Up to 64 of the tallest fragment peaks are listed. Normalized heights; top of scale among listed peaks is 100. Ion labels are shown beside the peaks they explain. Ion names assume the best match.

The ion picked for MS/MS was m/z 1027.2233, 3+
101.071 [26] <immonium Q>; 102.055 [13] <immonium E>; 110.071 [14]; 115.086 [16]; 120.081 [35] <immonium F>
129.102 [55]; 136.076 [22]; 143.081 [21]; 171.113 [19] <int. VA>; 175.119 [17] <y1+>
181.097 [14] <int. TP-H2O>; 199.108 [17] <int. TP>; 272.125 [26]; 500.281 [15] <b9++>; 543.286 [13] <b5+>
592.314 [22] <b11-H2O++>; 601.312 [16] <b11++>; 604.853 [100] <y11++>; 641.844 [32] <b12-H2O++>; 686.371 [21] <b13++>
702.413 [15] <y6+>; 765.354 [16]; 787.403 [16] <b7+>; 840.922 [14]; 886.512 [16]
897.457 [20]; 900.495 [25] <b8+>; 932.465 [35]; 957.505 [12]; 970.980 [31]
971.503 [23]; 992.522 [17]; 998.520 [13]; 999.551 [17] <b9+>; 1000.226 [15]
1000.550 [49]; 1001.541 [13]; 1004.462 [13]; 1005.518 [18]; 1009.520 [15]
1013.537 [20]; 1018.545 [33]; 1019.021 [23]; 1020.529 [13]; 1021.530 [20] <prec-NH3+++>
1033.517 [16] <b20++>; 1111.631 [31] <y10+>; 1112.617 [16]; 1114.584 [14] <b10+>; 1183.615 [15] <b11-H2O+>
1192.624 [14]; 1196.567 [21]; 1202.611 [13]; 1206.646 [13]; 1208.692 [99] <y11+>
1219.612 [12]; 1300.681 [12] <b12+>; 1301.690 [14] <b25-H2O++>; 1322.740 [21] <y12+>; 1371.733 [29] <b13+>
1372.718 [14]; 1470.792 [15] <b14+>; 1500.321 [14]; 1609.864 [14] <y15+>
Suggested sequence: RLDGTPFIVDSVAVGETNPPQAIIESVVR [0.99]
Theoretical neutral mass: 3078.6350 Da | Error: +4.3 ppm | Intensity explained: 52% | Bond coverage: 15 of 28 | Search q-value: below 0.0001 | Measured neutral mass: 3078.648 Da | Order not fixed by the main ion series: R1-T5, P6-F7, G15-T17, Q21-I23, I24-V28

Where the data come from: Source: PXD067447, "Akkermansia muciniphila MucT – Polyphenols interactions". The sample was sourced from Akkermansia muciniphila ATCC BAA-835. Recorded for this sample: strain: MucT (ATCC BAA-835); material: cells; medium: basal medium; treatment: vehicle control; time: 12 h. Digestion of the proteins employed trypsin. MS/MS on Orbitrap Exploris 480, fragmentation by HCD.